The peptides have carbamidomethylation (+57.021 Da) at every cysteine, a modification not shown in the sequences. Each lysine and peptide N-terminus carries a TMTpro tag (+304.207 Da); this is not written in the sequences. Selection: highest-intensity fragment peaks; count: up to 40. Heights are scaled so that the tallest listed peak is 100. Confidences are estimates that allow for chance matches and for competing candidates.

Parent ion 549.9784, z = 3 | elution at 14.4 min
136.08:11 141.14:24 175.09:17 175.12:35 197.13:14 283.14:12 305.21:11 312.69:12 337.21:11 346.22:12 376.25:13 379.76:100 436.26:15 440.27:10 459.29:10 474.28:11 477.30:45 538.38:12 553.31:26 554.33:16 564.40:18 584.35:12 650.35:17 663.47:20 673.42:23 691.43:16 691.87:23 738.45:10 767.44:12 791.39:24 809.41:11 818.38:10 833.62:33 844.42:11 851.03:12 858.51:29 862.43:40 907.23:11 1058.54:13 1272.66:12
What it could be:
- ATLT(-h2o)LAMADWLR (75%)
Measured neutral mass: 1646.913 Da
Peak annotations: 175.12 y1; 305.21 cleaved tag; 376.25 b1; 474.28 y3; 477.30 b2; 673.42 b4; 791.39 y6; 862.43 y7; 1058.54 y9; 1272.66 y11

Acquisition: The material is from Homo sapiens. Conditions of this sample: run type: fraction series; material: spinal cord tissue; extract: high-pH reversed-phase peptide fraction; fraction: 28. Cleavage enzyme: trypsin. The mass spectrometer used was Orbitrap Astral, with HCD as the fragmentation method.